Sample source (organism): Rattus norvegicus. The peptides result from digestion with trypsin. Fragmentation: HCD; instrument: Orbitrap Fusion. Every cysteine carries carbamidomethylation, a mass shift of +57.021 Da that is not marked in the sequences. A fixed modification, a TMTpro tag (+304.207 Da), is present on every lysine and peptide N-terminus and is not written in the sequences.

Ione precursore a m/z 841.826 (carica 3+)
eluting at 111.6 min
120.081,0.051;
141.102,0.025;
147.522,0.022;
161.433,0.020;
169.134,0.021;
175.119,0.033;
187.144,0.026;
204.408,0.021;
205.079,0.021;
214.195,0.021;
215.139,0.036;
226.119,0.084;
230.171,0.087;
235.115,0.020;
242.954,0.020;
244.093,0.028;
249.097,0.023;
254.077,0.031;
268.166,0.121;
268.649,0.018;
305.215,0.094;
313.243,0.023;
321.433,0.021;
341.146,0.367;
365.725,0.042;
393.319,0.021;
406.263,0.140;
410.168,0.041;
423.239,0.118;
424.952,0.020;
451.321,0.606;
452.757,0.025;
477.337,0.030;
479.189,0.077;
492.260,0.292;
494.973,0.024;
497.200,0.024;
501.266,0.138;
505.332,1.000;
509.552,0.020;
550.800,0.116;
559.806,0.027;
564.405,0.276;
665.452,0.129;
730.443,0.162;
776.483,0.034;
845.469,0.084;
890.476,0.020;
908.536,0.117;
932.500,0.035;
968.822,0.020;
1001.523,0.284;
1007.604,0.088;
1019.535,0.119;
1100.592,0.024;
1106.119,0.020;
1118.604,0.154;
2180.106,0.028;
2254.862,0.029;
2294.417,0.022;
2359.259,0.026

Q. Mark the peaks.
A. 187.14 is TL-CO internal, 215.14 is TL internal, 226.12 is PQ internal, 244.09 is QD internal, 305.22 is cleaved tag, 341.15 is PQD internal, 406.26 is b1, 451.32 is y1, 477.34 is a2, 505.33 is b2, 564.41 is y2, 665.45 is y3, 730.44 is b4, 776.48 is y4-NH3, 845.47 is b5, 908.54 is y5, 932.50 is b6, 1001.52 is b7-H2O, 1007.60 is y6, 1019.54 is b7, 1100.59 is b8-H2O, 1118.60 is b8

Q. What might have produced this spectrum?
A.
* TVPQDSSVIATLVDQTIK: 99%

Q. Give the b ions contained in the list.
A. b1, b2, b4, b5, b6, b7 and b8.

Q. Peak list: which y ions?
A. y1, y2, y3, y5 and y6.